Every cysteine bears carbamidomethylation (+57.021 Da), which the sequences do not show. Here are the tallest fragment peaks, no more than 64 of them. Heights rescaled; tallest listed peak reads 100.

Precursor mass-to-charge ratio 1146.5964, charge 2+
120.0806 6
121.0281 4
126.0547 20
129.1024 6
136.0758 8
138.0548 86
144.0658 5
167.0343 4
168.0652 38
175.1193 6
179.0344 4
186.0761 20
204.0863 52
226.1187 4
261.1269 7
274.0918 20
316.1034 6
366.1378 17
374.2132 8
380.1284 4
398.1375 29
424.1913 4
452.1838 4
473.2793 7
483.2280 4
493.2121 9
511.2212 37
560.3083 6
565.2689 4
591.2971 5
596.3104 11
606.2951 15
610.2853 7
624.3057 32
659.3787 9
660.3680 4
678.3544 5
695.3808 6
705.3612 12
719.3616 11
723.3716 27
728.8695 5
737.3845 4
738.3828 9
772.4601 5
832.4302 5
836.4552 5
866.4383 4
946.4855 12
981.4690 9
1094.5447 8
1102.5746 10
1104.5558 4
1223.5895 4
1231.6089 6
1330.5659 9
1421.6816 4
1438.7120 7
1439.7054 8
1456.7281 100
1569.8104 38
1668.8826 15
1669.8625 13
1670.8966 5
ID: SYM(ox)LLVLPQEGVNIQDIESK, probability 99%
Chemical formula: C101H166N24O34S; Theoretical neutral mass: 2291.1719 Da; Precursor error: +2.8 ppm; Intensity explained: 55%; Backbone bonds with an ion: 11 of 19; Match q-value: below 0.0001; From protein: Angiotensinogen (agt, A0A8C4E112); Stretches of unproven order: S1-M3, P8-Q9, G11-V12, D16-K20
Matched peaks: 591.2971 y5; 719.3616 y6; 832.4302 y7; 946.4855 y8; 1102.5746 y10; 1231.6089 y11; 1456.7281 y13; 728.8695 y13^2+; 1569.8104 y14; 1668.8826 y15; 398.1375 b3; 511.2212 b4; 624.3057 b5; 723.3716 b6; 836.4552 b7; 129.1024 y1-18; 1438.7120 y13-18; 1439.7054 y13-17; 380.1284 b3-18; 493.2121 b4-18; 560.3083 b5-64; 606.2951 b5-18; 659.3787 b6-64; 705.3612 b6-18; 772.4601 b7-64; 483.2280 a4; 596.3104 a5; 695.3808 a6; 226.1187 internal-PQ; 261.1269 internal-M(ox)L; 374.2132 internal-M(ox)LL; 424.1913 internal-YM(ox)L; 473.2793 internal-M(ox)LLV; 136.0758 imm Y

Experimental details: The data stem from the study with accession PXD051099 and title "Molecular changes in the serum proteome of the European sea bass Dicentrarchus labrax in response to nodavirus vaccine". The sample derives from Dicentrarchus labrax. Serum proteins run briefly into SDS-PAGE, excised as a single band, trypsin digested; peptides separated by reverse-phase nanoLC (Vanquish Neo) and analysed label-free on an Orbitrap Exploris 480. The sample: material: blood serum. Protease: trypsin. Data acquired on Orbitrap Exploris 480.